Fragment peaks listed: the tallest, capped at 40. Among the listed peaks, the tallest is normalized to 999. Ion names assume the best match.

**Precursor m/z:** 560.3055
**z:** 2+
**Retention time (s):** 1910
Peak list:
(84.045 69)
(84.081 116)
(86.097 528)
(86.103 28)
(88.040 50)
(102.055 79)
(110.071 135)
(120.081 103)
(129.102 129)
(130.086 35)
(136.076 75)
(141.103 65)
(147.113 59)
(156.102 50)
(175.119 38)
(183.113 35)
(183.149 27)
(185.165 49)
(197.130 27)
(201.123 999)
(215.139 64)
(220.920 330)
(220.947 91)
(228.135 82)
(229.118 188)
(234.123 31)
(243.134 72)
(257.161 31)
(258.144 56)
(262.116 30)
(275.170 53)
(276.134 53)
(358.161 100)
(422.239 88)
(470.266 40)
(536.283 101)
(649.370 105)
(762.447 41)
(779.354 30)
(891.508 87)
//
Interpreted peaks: y1 +K = 147.113, y2 +Q = 275.170, y3 +F = 422.239, y4 +N = 536.283, y5 +L = 649.370, y6 +I = 762.447, y7 +E = 891.508, b2 +DI = 229.118, b3 +E = 358.161, y1-H2O = 129.102, y1-NH3 = 130.086, y2-H2O = 257.161, y2-NH3 = 258.144, a1 = 88.040, a2 = 201.123, internal IE-CO = 215.139, internal LN = 228.135, internal IE = 243.134, internal FQ = 276.134, imm E-H2O = 84.045, imm K-NH3 = 84.081, imm L/I = 86.097, imm E = 102.055, imm F = 120.081
Match: DIEILNFQK (prob. 0.99)
PTMs: none | Elemental formula: C51H82N12O16 | Calculated monoisotopic mass: 1118.5972 Da | Precursor mass error: -0.6 ppm | Bond coverage: 7 of 8 | Species: Plasmodium falciparum | Order not shown by the fragments: D1-I2

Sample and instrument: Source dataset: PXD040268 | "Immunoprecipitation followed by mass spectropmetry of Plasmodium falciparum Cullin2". The origin of the sample is Plasmodium falciparum 3D7. The sample: material: asexual blood-stage parasites (saponin-isolated); genotype: PfCullin-2-cDDHA knock-in (HA-tagged); treatment: bait PfCullin-2-HA; extract: anti-HA immunoprecipitate. The digesting enzyme was trypsin. Fragment spectra were generated by HCD and measured on Q Exactive HF.